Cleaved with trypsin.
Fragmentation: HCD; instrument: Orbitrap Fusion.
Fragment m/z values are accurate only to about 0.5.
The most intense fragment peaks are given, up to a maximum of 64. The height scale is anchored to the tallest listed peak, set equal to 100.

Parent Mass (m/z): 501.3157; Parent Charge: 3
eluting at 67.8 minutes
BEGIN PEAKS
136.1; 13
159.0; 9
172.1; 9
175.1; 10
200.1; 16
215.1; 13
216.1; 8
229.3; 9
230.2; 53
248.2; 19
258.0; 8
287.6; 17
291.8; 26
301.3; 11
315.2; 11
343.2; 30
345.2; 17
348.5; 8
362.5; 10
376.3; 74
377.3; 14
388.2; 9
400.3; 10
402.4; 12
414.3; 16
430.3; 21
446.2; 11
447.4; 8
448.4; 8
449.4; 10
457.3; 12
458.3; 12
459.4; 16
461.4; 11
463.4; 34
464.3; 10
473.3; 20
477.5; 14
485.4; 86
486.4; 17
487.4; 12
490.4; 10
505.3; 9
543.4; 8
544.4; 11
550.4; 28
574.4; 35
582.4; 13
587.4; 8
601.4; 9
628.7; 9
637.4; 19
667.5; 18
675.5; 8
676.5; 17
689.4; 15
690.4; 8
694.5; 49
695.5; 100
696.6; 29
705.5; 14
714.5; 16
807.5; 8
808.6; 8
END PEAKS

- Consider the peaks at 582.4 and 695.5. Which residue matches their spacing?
  That is a gap of 113.1, so it matches leucine or isoleucine (L/I) (residue mass 113.1).

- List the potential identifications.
  (+229.16)-LAAPLLGSSSK(+229.16) [0.99]

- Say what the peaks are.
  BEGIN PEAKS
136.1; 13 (?)
159.0; 9 (?)
172.1; 9 (?)
175.1; 10 (?)
200.1; 16 (?)
215.1; 13 (?)
216.1; 8 (?)
229.3; 9 (?)
230.2; 53 (?)
248.2; 19 (?)
258.0; 8 (?)
287.6; 17 (?)
291.8; 26 (?)
301.3; 11 (?)
315.2; 11 (?)
343.2; 30 (b1)
345.2; 17 (?)
348.5; 8 (b5++)
362.5; 10 (?)
376.3; 74 (y1)
377.3; 14 (y1 13C)
388.2; 9 (?)
400.3; 10 (?)
402.4; 12 (?)
414.3; 16 (b2)
430.3; 21 (?)
446.2; 11 (?)
447.4; 8 (?)
448.4; 8 (?)
449.4; 10 (?)
457.3; 12 (a3)
458.3; 12 (?)
459.4; 16 (?)
461.4; 11 (?)
463.4; 34 (y2)
464.3; 10 (y2 13C)
473.3; 20 (?)
477.5; 14 (?)
485.4; 86 (b3)
486.4; 17 (b3 13C)
487.4; 12 (?)
490.4; 10 (?)
505.3; 9 (?)
543.4; 8 (?)
544.4; 11 (?)
550.4; 28 (y3)
574.4; 35 (?)
582.4; 13 (b4)
587.4; 8 (?)
601.4; 9 (?)
628.7; 9 (?)
637.4; 19 (y4)
667.5; 18 (?)
675.5; 8 (?)
676.5; 17 (?)
689.4; 15 (?)
690.4; 8 (?)
694.5; 49 (y5)
695.5; 100 (b5)
696.6; 29 (b5 13C)
705.5; 14 (?)
714.5; 16 (?)
807.5; 8 (y6)
808.6; 8 (b6)
END PEAKS

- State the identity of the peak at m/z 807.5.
  m/z 807.5 is due to y6, that is, the last 6 residues (LGSSSK), charge 1+.

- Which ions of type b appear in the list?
  b1, b2, b3, b4, b5 and b6.

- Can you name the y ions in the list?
  y1, y2, y3, y4, y5 and y6.